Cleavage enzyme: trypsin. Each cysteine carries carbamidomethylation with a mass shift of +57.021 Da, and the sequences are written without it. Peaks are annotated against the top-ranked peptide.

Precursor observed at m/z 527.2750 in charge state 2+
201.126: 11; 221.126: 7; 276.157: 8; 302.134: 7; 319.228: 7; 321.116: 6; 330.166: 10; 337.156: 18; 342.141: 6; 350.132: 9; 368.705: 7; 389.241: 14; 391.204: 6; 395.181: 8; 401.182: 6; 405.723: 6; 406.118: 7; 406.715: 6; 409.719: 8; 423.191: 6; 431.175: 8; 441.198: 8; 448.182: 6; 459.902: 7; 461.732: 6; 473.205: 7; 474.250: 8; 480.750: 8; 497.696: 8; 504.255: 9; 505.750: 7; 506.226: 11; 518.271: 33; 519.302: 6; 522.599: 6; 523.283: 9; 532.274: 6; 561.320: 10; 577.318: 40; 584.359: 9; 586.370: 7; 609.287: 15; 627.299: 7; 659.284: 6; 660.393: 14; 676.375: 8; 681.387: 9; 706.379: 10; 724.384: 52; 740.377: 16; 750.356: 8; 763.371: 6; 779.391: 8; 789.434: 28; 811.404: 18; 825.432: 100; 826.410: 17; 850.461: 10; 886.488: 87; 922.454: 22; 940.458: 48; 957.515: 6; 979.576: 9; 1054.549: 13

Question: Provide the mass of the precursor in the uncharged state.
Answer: The m/z less the proton mass (1.00728), all multiplied by 2, is 1052.535 Da.

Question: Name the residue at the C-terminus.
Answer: It is lysine (K).

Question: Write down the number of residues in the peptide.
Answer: It has 9 residues.

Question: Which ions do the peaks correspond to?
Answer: y2 (276.157), y3 (389.241), y5 (577.318), y6 (724.384), y7 (825.432), y8 (940.458), b3 (330.166), y6-H2O (706.379), y8-H2O (922.454), y8-H2O 2+ (461.732), a2 (201.126), prec-H2O 2+ (518.271)

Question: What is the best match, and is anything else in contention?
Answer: LDTFSTLEK (very high, 99%)